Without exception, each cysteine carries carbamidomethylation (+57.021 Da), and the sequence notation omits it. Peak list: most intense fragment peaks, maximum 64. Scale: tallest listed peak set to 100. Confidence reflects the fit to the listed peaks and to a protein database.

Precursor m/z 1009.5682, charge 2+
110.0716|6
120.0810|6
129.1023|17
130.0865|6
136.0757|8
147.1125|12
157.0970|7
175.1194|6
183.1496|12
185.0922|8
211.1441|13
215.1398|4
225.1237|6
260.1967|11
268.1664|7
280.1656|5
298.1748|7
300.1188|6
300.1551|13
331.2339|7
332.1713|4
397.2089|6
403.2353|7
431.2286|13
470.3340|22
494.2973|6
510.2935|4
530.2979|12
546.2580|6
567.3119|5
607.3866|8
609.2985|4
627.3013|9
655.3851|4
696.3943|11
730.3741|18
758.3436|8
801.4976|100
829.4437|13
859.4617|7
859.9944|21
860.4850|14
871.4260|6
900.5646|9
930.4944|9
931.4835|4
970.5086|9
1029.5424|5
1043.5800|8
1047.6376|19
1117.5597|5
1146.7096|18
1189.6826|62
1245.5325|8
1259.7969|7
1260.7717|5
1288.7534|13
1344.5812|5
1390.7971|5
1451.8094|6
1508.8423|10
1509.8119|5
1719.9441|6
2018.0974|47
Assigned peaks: 147.1125: y1, 260.1967: y2, 331.2339: y3, 494.2973: y4, 607.3866: y5, 1189.6826: y10, 1288.7534: y11, 1451.8094: y12, 1508.8423: y13, 859.9944: y15^2+, 300.1551: b3, 397.2089: b4, 510.2935: b5, 567.3119: b6, 730.3741: b7, 829.4437: b8, 129.1023: y1-H2O, 130.0865: y1-NH3, 268.1664: PLG internal, 431.2286: PLGY internal, 530.2979: PLGYV internal, 696.3943: PKEDIL internal, 136.0757: imm Y
Possible sequences:
1. LADPLGYVPKEDILYAIK - high, 99%
Modified residues: none; Chemical formula: C96H152N20O27; Monoisotopic mass: 2017.1136 Da; Precursor error: +4.1 ppm; Backbone bonds with an ion: 11 of 17; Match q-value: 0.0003; Taxon: Brachypodium distachyon; Neutral mass: 2017.122 Da

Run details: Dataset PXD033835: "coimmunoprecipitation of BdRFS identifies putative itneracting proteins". Sample source (organism): Brachypodium distachyon. Sample conditions: material: leaf; health: healthy; extract: co-immunoprecipitation eluate, in-gel trypsin digest. Digestion: trypsin. For these measurements the instrument was Q Exactive HF. Peaks come from MaxQuant's processed lists, in which most multiply charged fragments are given as 1+.